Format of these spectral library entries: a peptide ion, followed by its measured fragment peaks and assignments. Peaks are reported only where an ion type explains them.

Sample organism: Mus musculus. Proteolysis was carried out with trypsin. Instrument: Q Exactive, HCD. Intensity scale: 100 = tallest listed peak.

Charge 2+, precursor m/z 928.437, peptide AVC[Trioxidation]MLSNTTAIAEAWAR
	143.117: 17 (a2)
	171.112: 21 (b2)
	175.118: 23 (y1)
	201.123: 8 (int. LS)
	246.155: 21 (y2)
	303.129: 6 (int. SNT)
	322.105: 100 (b3)
	396.121: 10 (int. C[Trioxidation]ML)
	416.212: 6 (int. LSNT)
	425.150: 25 (a4)
	432.234: 21 (y3)
	453.145: 42 (b4)
	503.271: 40 (y4)
	632.312: 26 (y5)
	703.349: 87 (y6)
	816.432: 43 (y7)
	887.469: 40 (y8)
	888.472: 43 (y8 isotope)
	952.375: 8 (b9-NH3)
	988.516: 39 (y9)
	989.518: 44 (y9 isotope)
	1089.565: 27 (y10)
	1186.589: 12 (y11-NH3)
	1203.606: 35 (y11)
	1272.631: 8 (y12-H2O)
	1273.623: 21 (y12-NH3)
	1274.619: 24 (y12-NH3 isotope)
	1290.638: 73 (y12)
	1386.686: 9 (y13-NH3)
	1403.725: 42 (y13)
Certainty: 0.90

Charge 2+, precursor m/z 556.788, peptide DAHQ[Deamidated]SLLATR
	86.097: 11 (imm L/I)
	110.071: 100 (imm H)
	112.087: 2 (imm R-NH3)
	158.092: 3 (y1-NH3)
	159.076: 9 (a2)
	175.118: 19 (y1)
	181.108: 3 (int. AH-CO)
	187.071: 3 (b2)
	201.124: 1 (int. SL)
	209.103: 10 (int. AH)
	239.113: 8 (int. HQ[Deamidated]-CO)
	259.140: 7 (y2-NH3)
	267.108: 23 (int. HQ[Deamidated])
	276.166: 5 (y2)
	296.134: 4 (a3)
	306.119: 19 (b3-H2O)
	324.129: 50 (b3)
	330.174: 5 (y3-NH3)
	338.142: 4 (int. AHQ[Deamidated])
	347.202: 13 (y3)
	354.139: 2 (int. HQ[Deamidated]S)
	425.180: 5 (a4)
	435.159: 1 (b4-H2O)
	443.258: 2 (y4-NH3)
	453.171: 15 (b4)
	454.749: 7 (y8-H2O^2+)
	460.287: 16 (y4)
	463.755: 72 (y8^2+)
	499.273: 8 (y9^2+)
	522.194: 4 (b5-H2O)
	540.201: 6 (b5)
	547.780: 7 (prec-H2O^2+)
	573.369: 15 (y5)
	635.273: 4 (b6-H2O)
	642.392: 2 (y6-H2O)
	653.286: 4 (b6)
	660.402: 93 (y6)
	766.368: 3 (b7)
	771.434: 8 (y7-H2O)
	789.443: 99 (y7)
	926.506: 8 (y8)
Certainty: 0.99

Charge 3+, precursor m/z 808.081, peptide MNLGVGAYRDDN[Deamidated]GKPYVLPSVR
	175.119: 33 (y1)
	214.118: 27 (int. GVG)
	228.133: 9 (int. VGA)
	246.090: 42 (b2)
	285.154: 14 (int. NLG)
	360.190: 14 (int. PYV)
	399.168: 11 (b4-NH3)
	416.197: 14 (b4)
	458.272: 30 (y4)
	465.772: 23 (y8^2+)
	571.357: 21 (y5)
	670.424: 25 (y6)
	833.482: 14 (y7)
	930.536: 100 (y8)
	944.488: 31 (b9-H2O)
	954.476: 22 (y17^2+)
	1032.525: 23 (y19^2+)
	1089.070: 10 (y20^2+)
	1115.650: 9 (y10)
	1192.548: 5 (b11)
	1307.555: 17 (b12)
	1492.682: 22 (b14)
Certainty: 0.98